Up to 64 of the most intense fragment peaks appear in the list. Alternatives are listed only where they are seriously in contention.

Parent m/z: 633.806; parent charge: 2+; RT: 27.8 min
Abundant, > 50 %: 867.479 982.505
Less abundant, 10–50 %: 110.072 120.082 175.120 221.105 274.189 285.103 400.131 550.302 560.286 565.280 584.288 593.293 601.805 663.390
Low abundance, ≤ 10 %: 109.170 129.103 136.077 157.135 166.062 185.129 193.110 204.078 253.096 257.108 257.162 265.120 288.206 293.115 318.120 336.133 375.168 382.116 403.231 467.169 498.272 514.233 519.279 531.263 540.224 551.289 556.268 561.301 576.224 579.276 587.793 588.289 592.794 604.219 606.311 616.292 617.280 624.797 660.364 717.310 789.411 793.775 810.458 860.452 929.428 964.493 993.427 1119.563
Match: M[Oxidation]HDGFLFEVR
Certainty: 0.50
Other candidates: M[Oxidation]HDGFIFEVR (prob. 0.50)
Annotated peaks (top candidate):
y(8) 982.505
y(7) 867.479
b(2)-CH4SO 221.105
y(9)++ 560.286
p-CH4SO++ 601.805
b(2) 285.103
y(2) 274.189
y(4) 550.302
y(5) 663.390
y(1) 175.120
imm H 110.072
b(3) 400.131
imm F 120.082
y(9) 1119.563
y(6) 810.458
b(3)-CH4SO 336.133
a(2) 257.108
p-H2O++ 624.797
b(5) 604.219
y(3) 403.231
internal HD 253.096
b(8) 993.427
b(6) 717.310
a(5) 576.224
y(2)-NH3 257.162
b(5)-CH4SO 540.224
b(3)-H2O 382.116
y(8)-H2O 964.493

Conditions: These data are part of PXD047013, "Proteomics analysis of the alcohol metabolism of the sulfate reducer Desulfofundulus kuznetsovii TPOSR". Organism: Desulfofundulus sp. TPOSR. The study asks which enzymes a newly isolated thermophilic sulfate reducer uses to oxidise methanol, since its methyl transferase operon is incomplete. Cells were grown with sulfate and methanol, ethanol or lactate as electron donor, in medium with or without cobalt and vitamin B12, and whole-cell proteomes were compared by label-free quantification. The digest was prepared with trypsin. Mass spectrometer Orbitrap Exploris 480, fragmentation HCD.